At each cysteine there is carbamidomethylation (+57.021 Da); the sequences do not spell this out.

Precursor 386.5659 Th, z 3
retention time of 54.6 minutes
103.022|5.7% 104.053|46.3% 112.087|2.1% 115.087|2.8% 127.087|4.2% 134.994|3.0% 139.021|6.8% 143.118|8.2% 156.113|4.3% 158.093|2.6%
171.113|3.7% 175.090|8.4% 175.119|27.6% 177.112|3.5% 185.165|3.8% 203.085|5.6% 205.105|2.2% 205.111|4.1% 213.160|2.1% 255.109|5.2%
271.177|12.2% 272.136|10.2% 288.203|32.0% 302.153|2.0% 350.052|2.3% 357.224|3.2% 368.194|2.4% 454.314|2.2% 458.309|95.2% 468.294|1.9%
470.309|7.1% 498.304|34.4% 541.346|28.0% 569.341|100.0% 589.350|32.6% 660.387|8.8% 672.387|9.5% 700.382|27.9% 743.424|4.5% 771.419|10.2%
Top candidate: DRLLAMAVIR
Confidence: 99%
Modified residues: none | Theoretical neutral mass: 1156.6750 Da | Mass error: +0.7 ppm | Measured neutral mass: 1156.676 Da | Residues whose order the peaks leave open: D1-R2
Peak labels:
103.022|5.7%[unassigned] 104.053|46.3%[immonium M] 112.087|2.1%[immonium R-17] 115.087|2.8%[unassigned] 127.087|4.2%[unassigned] 134.994|3.0%[unassigned] 139.021|6.8%[unassigned] 143.118|8.2%[internal-AV-28] 156.113|4.3%[unassigned] 158.093|2.6%[y(1)-17]
171.113|3.7%[internal-AV] 175.090|8.4%[internal-AM-28] 175.119|27.6%[y(1)] 177.112|3.5%[unassigned] 185.165|3.8%[internal-VI-28] 203.085|5.6%[internal-AM] 205.105|2.2%[unassigned] 205.111|4.1%[unassigned] 213.160|2.1%[internal-VI] 255.109|5.2%[b(2)-17]
271.177|12.2%[y(2)-17] 272.136|10.2%[b(2)] 288.203|32.0%[y(2)] 302.153|2.0%[internal-MAV] 350.052|2.3%[unassigned] 357.224|3.2%[a(3)] 368.194|2.4%[b(3)-17] 454.314|2.2%[internal-RLLA] 458.309|95.2%[y(4)] 468.294|1.9%[unassigned]
470.309|7.1%[a(4)] 498.304|34.4%[b(4)] 541.346|28.0%[a(5)] 569.341|100.0%[b(5)] 589.350|32.6%[y(5)] 660.387|8.8%[y(6)] 672.387|9.5%[a(6)] 700.382|27.9%[b(6)] 743.424|4.5%[a(7)] 771.419|10.2%[b(7)]

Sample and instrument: The sample was sourced from Homo sapiens. Experimental condition: strain: U2OS; material: cells; method: Q Exactive HF. Peptides were generated by digestion with trypsin. Which fragmentation method? HCD.